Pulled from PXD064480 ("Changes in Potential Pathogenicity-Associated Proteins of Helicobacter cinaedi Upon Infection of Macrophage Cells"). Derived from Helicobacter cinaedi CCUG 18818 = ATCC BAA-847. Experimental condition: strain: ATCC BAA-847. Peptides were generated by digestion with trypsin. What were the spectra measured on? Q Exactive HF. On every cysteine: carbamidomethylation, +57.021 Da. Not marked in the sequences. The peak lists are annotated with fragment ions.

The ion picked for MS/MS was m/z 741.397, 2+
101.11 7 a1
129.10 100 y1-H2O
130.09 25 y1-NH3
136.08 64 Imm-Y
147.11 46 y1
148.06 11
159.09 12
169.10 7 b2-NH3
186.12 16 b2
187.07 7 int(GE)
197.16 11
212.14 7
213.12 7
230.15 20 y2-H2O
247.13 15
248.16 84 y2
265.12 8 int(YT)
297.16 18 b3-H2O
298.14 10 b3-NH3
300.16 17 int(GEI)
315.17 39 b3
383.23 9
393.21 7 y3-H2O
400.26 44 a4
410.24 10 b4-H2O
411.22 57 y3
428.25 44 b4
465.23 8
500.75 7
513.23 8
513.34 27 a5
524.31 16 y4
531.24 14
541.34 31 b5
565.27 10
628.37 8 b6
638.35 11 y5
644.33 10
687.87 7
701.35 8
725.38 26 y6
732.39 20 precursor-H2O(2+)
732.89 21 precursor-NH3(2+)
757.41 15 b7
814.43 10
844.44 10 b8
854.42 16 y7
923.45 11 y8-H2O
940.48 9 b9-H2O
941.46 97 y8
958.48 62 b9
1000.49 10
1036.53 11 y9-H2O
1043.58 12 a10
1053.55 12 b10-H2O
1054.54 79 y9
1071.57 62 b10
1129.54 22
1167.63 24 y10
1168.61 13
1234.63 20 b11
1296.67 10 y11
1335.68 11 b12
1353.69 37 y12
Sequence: KGEILSESNLYTK - 99%
Mods: none
Molecular formula: C65H108N16O23
Intensity explained: 87%
Precursor neutral mass: 1480.779 Da